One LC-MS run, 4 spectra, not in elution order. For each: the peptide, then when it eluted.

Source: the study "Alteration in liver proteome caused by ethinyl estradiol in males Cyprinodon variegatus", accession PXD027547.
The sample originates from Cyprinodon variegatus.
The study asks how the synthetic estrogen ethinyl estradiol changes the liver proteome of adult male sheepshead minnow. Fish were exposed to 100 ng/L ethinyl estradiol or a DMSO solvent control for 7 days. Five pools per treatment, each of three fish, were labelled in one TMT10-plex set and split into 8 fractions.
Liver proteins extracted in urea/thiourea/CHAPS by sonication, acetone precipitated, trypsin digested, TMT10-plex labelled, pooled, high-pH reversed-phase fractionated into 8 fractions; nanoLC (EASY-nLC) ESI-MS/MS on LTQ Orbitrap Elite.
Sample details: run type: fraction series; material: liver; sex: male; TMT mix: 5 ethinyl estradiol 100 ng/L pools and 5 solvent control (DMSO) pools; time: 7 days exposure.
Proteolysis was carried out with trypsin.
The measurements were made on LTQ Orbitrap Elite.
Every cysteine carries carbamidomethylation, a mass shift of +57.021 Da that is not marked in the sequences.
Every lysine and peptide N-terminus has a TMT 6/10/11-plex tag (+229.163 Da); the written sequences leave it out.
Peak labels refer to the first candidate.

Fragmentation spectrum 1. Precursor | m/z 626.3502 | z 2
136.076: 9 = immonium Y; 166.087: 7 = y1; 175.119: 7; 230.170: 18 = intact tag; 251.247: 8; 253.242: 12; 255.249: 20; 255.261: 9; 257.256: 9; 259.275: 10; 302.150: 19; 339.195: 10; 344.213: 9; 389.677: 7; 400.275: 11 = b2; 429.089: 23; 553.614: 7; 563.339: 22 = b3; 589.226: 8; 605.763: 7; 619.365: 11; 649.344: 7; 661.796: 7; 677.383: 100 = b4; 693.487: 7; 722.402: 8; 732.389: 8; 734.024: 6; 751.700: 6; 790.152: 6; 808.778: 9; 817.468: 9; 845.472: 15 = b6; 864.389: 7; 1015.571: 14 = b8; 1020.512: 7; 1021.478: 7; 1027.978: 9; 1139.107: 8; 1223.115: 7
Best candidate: IGYNPAAVAF
Posterior probability: 99%
Retention time: 155.5 min

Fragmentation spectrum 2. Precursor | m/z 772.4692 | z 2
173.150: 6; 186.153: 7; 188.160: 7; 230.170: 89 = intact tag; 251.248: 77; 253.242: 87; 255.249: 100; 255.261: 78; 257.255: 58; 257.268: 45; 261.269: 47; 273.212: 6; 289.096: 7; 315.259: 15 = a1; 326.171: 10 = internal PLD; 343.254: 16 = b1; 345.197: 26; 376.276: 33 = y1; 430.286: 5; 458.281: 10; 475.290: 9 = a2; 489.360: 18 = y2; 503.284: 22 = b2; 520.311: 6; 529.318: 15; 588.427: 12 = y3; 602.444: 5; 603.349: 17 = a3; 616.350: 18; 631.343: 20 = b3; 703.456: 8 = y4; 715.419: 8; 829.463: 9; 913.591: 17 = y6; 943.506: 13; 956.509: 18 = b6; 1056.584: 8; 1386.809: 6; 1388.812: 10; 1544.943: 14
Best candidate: LCQPLDVLK
Posterior probability: 99%
Retention time: 130.8 min

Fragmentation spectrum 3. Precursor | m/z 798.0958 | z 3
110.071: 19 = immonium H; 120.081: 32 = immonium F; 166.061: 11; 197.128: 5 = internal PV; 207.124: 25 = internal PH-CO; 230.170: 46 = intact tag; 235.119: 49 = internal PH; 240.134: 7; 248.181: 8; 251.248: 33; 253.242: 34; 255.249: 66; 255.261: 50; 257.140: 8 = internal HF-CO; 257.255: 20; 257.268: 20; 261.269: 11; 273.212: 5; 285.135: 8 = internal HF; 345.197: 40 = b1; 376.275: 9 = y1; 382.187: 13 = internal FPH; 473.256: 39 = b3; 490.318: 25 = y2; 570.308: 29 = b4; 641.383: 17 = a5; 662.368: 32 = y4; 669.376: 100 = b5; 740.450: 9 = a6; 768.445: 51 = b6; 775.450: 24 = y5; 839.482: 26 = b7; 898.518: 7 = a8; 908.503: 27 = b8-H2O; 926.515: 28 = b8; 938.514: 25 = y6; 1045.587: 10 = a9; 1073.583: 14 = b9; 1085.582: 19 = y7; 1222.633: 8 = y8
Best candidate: N[+0.9840]GAPVVASFPHFYLGDNK
Posterior probability: 99%
Retention time: 142.7 min

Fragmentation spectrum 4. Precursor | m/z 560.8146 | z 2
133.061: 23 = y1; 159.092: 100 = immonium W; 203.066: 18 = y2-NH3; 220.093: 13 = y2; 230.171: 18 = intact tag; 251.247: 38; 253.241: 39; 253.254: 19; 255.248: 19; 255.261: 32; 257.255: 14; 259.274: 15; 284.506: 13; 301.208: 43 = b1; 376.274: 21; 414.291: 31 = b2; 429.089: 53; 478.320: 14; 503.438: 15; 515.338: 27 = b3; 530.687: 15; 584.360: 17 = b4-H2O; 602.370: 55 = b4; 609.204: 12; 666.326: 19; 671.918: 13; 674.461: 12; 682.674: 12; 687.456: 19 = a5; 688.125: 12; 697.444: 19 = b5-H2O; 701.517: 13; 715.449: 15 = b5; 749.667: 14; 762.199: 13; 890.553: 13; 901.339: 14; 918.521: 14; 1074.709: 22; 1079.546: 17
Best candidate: AITSLWSN
Posterior probability: 99%
Retention time: 149.7 min